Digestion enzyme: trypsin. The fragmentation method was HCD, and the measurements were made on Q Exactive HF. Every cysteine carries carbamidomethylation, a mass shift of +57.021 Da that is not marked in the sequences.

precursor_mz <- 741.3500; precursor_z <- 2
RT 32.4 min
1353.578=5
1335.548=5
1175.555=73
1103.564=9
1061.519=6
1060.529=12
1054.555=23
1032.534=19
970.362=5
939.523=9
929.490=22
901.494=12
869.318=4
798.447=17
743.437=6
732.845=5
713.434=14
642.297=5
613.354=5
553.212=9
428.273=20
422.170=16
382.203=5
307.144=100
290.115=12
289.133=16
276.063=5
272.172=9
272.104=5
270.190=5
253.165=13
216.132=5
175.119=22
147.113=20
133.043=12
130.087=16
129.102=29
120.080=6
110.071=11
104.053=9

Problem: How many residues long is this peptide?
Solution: Its length is 13 residues.

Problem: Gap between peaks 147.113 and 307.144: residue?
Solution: Taking the difference yields 160.031, in agreement with cysteine (C) with carbamidomethylation, residue mass 160.031.

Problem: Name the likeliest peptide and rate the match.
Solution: LRELTGAGMMDCK
Probability correct: 0.99

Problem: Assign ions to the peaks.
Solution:
mz,ion
104.053,imm. M
129.102,y1-H2O
130.087,y1-NH3
133.043,imm. C(cam)
147.113,y1
253.165,b2-NH3
270.190,b2
276.063,internal DC
289.133,y2-H2O
290.115,y2-NH3
307.144,y2
422.170,y3
553.212,y4
798.447,b8
901.494,a9
929.490,b9
1032.534,a10
1060.529,b10
1175.555,b11